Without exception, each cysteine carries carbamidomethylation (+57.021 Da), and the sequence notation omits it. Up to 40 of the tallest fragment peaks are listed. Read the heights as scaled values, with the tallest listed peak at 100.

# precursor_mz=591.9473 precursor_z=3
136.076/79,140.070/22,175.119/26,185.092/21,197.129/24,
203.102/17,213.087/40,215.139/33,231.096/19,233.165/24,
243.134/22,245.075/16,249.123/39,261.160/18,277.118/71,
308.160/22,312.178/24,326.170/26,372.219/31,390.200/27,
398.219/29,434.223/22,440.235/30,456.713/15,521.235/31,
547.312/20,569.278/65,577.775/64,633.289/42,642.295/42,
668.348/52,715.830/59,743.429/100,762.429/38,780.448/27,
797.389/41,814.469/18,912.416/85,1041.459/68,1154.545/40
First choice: ETIFELEDEVEQHR
Reliability: 0.55
Close rivals: ETIFELEDQ[+0.9840]VEQHR (confidence 0.35)
The evidence is split between these peptides.
Explained peaks (top candidate): y1 at 175.119, internal-TI-18 at 197.129, a2 at 203.102, b2-18 at 213.087, internal-TI at 215.139, b2 at 231.096, internal-IF-28 at 233.165, internal-EL at 243.134, internal-ED at 245.075, internal-FE-28 at 249.123, internal-IF at 261.160, internal-FE at 277.118, y2 at 312.178, b3-18 at 326.170, internal-IFE at 390.200, y3 at 440.235, y7^2 at 456.713, y8^2 at 521.235, y4 at 569.278, y9^2 at 577.775, y10-18^2 at 633.289, y10^2 at 642.295, y5 at 668.348, y11^2 at 715.830, y6 at 797.389, y7 at 912.416, y8 at 1041.459, y9 at 1154.545

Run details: The material is from Homo sapiens. Sample conditions: run type: fraction series; strain: Hep3B; material: cells; health: hepatocellular carcinoma; method: Q Exactive, data-dependent LC-MS/MS; fraction: fraction 17. MS/MS fragmentation: HCD.